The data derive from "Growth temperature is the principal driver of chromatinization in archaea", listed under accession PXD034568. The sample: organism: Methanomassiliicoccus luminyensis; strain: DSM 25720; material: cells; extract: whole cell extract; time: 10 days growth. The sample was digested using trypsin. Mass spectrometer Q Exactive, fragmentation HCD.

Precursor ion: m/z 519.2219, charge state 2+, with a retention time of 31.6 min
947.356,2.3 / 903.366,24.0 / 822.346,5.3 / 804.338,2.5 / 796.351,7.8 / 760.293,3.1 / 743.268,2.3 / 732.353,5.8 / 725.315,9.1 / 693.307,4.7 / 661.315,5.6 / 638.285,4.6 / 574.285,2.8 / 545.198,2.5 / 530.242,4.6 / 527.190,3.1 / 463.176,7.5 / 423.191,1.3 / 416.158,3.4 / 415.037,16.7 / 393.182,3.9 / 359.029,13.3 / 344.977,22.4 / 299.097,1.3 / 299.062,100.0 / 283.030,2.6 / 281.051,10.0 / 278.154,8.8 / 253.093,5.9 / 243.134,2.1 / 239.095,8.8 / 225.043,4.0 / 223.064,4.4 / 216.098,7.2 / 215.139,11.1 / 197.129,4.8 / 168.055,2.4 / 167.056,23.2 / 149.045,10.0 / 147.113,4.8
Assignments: 147.113 -> y1; 278.154 -> y2; 393.182 -> y3; 530.242 -> y4; 693.307 -> y5; 822.346 -> y6; 216.098 -> b2; 760.293 -> b6; 804.338 -> y6-H2O; 743.268 -> b6-NH3
Proposed peptides:
- TNEYHDMK | 0.90
Modified residues: none; Calculated mass: 1036.4284 Da; Cleavages seen: 6 of 7; Observed mass: 1036.429 Da